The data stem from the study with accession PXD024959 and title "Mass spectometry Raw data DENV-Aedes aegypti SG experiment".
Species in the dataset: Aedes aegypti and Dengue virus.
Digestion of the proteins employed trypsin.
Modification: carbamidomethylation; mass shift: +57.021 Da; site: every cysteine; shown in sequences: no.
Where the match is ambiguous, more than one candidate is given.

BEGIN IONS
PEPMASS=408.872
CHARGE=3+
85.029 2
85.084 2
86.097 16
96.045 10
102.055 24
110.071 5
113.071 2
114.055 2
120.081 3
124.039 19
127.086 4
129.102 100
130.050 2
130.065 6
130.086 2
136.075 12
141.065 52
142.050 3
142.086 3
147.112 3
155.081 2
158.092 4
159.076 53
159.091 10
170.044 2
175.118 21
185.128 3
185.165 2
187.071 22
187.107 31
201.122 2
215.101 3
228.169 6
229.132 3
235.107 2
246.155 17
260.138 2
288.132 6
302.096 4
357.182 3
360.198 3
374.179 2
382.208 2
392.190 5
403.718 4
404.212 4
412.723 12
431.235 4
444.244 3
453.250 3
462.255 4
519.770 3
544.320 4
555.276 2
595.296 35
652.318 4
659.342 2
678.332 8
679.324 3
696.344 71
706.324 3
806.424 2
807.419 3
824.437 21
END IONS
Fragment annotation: 175.118 [y1 +R], 246.155 [y2 +A], 595.296 [y4 +WY], 696.344 [y5 +T], 824.437 [y6 +K], 412.723 [y6++], 462.255 [y7++ +V], 519.770 [y8++ +D], 187.071 [b2 +GE], 302.096 [b3 +D], 158.092 [y1-NH3], 229.132 [y2-NH3], 392.190 [y3-NH3], 678.332 [y5-H2O], 679.324 [y5-NH3], 806.424 [y6-H2O], 807.419 [y6-NH3], 403.718 [y6-H2O++], 404.212 [y6-NH3++], 453.250 [y7-H2O++], 159.076 [a2], 187.107 [int(DV-CO)], 215.101 [int(DV)], 228.169 [int(VK)], 235.107 [int(YA)], 260.138 [int(TW-CO)], 288.132 [int(TW)], 444.244 [int(DVKT)], 102.055 [imm E], 136.075 [imm Y], 159.091 [imm W]
Possible peptides:
#1 GEDVKTWYAR (near certain)
Calculated mass: 1223.5935 Da; Matched intensity: 59%; Bond coverage: 7 of 9; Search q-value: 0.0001; Protein: Uncharacterized protein (110675609, A0A6I8U0E2); Protein's organism: Aedes aegypti